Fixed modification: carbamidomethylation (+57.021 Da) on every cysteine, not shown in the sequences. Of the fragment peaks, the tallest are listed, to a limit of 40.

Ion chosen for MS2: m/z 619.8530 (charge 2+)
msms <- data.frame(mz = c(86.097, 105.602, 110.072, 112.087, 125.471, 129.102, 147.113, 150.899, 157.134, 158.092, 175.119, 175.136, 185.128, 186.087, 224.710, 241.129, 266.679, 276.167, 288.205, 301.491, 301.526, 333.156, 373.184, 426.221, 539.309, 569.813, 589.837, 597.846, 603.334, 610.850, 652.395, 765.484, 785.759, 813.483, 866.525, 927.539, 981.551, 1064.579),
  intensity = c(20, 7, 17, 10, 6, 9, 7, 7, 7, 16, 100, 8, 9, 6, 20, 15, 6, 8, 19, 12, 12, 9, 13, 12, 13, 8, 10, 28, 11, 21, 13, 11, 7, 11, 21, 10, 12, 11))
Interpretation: TRDTLLIGGHR [99%]
Modifications: none
Elemental formula: C52H91N19O16
Calculated mass: 1237.6891 Da
Share of listed intensity explained: 60%
Matched peaks: {"imm. L/I": 86.097, "imm. H": 110.072, "imm. R-17": 112.087, "y1-17": 158.092, "y1": 175.119, "b2-17": 241.129, "b3": 373.184, "y4": 426.221, "y5": 539.309, "precursor-18^2": 610.850, "y6": 652.395, "y7": 765.484, "b7": 813.483, "y8": 866.525, "b9": 927.539, "y9": 981.551, "b10": 1064.579}

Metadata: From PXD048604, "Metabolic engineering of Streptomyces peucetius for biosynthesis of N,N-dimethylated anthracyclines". The sample material stems from Streptomyces peucetius subsp. caesius. The industrial Streptomyces peucetius strain G001 was engineered with aclarubicin and rhodomycin pathway genes and a dnrS deletion to produce N,N-dimethylated anthracyclines. Label-free quantitative proteomics of the engineered strain MAG304, grown in E1 medium and harvested after 2, 3 or 4 days, was used to check whether the P450 DoxA is abundant enough. The proteins were cleaved with trypsin. The fragmentation method was HCD, and the measurements were made on Q Exactive HF.